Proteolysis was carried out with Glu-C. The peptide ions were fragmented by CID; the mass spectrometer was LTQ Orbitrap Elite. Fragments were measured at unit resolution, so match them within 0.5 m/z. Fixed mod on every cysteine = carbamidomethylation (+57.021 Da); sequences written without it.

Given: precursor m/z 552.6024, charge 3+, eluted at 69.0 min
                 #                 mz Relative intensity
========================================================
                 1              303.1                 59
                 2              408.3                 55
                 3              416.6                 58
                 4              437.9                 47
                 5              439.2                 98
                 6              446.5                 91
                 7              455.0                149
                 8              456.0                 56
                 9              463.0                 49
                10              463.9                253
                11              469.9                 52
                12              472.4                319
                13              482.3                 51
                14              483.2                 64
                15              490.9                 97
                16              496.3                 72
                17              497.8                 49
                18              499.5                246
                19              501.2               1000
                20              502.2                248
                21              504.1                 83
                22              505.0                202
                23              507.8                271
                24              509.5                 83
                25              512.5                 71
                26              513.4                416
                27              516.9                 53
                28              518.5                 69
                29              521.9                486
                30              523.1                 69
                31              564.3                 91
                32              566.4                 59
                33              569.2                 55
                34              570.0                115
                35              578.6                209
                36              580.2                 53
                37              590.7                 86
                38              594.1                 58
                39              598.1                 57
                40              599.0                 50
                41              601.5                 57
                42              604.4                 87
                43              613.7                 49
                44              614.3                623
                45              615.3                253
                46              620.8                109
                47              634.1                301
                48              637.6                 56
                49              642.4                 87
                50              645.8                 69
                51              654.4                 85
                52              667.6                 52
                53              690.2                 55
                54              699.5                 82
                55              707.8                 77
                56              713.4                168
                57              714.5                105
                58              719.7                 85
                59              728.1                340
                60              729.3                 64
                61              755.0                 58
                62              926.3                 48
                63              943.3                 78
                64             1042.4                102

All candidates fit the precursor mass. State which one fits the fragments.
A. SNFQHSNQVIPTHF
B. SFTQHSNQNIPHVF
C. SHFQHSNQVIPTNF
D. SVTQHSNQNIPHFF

Candidate A. Matched b and y ions stand at 13 for A, 4 for B, 4 for C and 2 for D.

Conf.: near certain
Peak identities: 501.2 (y4); 614.3 (y5); 521.9 (y9++ or b9++); 728.1 (y12++); 472.4 (b8++); 615.3 (y5 isotope); 502.2 (y4 isotope); 578.6 (b10++); 713.4 (y6); 1042.4 (b9); 590.7 (y10++); 654.4 (y11++); 303.1 (y2); 408.3 (b7++)